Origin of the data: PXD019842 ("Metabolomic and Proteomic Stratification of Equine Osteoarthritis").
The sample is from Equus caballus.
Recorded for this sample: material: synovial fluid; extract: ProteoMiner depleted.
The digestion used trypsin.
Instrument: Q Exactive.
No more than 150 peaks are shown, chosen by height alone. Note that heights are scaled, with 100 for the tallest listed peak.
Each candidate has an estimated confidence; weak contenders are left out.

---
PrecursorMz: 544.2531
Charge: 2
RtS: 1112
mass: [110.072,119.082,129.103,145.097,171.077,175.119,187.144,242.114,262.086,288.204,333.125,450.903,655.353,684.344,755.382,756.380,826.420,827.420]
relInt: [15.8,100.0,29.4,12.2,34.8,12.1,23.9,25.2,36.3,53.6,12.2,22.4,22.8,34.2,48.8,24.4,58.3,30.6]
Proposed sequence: TC[+57.0215]AAGSHDLR
How sure: 99%
Theoretical neutral mass: 1086.4876 Da
Precursor mass error: +3.7 ppm
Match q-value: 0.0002
Protein match: Multiple inositol polyphosphate phosphatase 1 (MINPP1, A0A9L0TIY7)
Position in protein: 120-129
Stretches of unproven order: T1-C2, G5-D8
Ions assigned: [(175.119, "y1"), (288.204, "y2"), (684.344, "y6"), (755.382, "y7"), (826.420, "y8"), (262.086, "b2"), (333.125, "b3"), (110.072, "immonium H"), (756.380, "y7 isotope"), (827.420, "y8 isotope")]